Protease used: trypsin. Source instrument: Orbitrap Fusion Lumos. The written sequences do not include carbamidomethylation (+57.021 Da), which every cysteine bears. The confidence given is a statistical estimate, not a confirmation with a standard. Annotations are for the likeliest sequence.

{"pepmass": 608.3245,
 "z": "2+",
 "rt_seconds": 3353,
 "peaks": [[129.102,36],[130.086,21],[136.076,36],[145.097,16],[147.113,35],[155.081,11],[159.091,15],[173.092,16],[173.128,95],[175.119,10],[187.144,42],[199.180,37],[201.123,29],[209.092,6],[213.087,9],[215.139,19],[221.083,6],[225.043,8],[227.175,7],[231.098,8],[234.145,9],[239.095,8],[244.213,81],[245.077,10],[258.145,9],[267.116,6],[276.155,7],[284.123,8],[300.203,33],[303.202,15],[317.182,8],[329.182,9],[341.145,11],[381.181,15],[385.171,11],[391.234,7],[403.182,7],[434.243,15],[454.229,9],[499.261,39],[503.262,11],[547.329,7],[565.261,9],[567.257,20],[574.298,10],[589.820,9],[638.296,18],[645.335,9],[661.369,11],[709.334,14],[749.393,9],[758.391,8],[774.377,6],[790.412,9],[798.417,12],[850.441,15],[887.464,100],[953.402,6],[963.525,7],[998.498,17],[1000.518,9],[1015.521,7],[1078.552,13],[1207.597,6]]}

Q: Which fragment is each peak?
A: 147.113: y_1 +K, 303.202: y_3 +GV, 434.243: y_4 +M, 547.329: y_5 +I, 661.369: y_6 +N, 790.412: y_7 +E, 887.464: y_8 +P, 1015.521: y_9 +Q, 201.123: b_2 +SI, 329.182: b_3 +Q, 129.102: y_1-H2O, 130.086: y_1-NH3, 998.498: y_9-NH3, 499.261: y_9-H2O^2, 173.128: a_2, 341.145: int PEN, 454.229: int PENI

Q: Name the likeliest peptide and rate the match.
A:
1) SIQPENIMGVK [very high, 99%]

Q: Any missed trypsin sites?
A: Zero missed sites.